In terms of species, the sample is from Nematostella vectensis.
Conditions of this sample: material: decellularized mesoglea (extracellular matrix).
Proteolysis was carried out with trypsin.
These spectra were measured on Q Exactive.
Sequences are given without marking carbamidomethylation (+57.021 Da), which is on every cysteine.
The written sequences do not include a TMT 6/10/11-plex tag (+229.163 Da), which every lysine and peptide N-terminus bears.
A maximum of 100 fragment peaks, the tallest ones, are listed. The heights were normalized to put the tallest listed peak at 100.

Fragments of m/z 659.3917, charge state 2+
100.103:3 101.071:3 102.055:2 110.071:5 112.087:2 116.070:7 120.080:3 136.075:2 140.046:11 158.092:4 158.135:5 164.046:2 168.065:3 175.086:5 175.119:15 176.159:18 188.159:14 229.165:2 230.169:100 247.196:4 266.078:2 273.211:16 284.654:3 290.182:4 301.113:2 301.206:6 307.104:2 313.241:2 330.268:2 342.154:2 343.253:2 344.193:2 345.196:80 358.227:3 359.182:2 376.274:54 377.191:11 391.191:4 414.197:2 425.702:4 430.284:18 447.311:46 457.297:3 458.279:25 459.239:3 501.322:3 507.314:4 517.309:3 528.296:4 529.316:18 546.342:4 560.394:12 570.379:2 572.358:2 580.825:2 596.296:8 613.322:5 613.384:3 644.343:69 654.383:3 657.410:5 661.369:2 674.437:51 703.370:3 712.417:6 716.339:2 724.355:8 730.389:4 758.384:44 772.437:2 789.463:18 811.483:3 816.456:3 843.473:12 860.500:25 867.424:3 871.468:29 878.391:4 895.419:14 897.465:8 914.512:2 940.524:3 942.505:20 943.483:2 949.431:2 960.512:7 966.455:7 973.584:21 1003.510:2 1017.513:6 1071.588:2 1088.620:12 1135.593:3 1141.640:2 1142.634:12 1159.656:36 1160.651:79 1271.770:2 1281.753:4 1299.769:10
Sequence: DIADNIAK
Match probability: 99%
Modified residues: only the fixed ones; Error: -1.3 ppm; Backbone bonds with an ion: 7 of 7; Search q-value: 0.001; Measured neutral mass: 1316.769 Da; Stretches of unproven order: none
Annotation: whole tag (230.169) | b1 (345.196) | b4 (644.343) | y1 (376.274) | y4 (674.437) | y2 (447.311) | b5 (758.384) | b6 (871.468) | b2 (458.279) | y6 (860.500) | y7 (973.584) | b7 (942.505) | a2 (430.284) | b3 (529.316) | y5 (789.463) | y3 (560.394) | y6-NH3 (843.473) | y4-NH3 (657.410) | a5 (730.389) | a3 (501.322) | ADN internal (301.113) | IADN internal (414.197) | a7 (914.512) | y5-NH3 (772.437)